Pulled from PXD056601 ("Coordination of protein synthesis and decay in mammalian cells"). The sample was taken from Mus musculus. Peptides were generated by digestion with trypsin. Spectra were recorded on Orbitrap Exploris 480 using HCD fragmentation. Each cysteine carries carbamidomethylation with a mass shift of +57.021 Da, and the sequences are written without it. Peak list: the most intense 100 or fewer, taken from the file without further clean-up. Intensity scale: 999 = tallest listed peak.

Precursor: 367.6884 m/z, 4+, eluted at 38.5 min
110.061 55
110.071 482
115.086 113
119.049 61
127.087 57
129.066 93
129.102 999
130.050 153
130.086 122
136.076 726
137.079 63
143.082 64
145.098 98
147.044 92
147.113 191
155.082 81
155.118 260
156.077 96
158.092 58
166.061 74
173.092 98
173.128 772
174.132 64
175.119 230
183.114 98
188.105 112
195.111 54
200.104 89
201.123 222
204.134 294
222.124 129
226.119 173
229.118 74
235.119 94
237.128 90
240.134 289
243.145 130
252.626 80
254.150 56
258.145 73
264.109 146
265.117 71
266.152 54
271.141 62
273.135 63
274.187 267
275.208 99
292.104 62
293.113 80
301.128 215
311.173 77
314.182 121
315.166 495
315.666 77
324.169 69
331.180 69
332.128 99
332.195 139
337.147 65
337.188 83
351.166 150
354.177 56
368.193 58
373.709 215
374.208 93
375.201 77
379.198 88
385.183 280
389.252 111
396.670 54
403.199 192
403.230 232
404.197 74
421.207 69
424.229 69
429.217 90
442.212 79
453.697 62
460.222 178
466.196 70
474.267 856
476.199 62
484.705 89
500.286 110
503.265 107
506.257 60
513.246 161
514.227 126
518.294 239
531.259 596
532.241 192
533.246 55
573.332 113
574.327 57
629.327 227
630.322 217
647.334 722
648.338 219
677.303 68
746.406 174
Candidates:
1. EKYEATVEENKK (confidence 99%)
PTMs: none
Molecular formula: C63H102N16O24
Calculated mass: 1466.7253 Da
Mass error: -0.5 ppm
Matched intensity: 37%
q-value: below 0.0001
Organism: Mus musculus
Neutral mass: 1466.724 Da
Peak annotations: 147.113 -> y1 +K, 275.208 -> y2 +K, 389.252 -> y3 +N, 518.294 -> y4 +E, 647.334 -> y5 +E, 324.169 -> y5++, 746.406 -> y6 +V, 373.709 -> y6++, 424.229 -> y7++ +T, 404.197 -> y10+++ +YEA, 258.145 -> b2 +EK, 421.207 -> b3 +Y, 129.102 -> y1-H2O, 130.086 -> y1-NH3, 500.286 -> y4-H2O, 629.327 -> y5-H2O, 315.166 -> y5-H2O++, 240.134 -> b2-H2O, 403.199 -> b3-H2O, 532.241 -> b4-H2O, 136.076 -> Imm-Y, 137.079 -> Imm-Y isotope, 315.666 -> y5-H2O++ isotope, 374.208 -> y6++ isotope, 533.246 -> b4-H2O isotope, 648.338 -> y5 isotope
Probable second peptide in the scan: KAMEAVAAQGK, 3+, precursor 368.53. Ions: 204.134 -> y2, 331.180 -> b3, 332.195 -> y3, 403.230 -> y4, 460.222 -> b4, 474.267 -> y5, 531.259 -> b5, 573.332 -> y6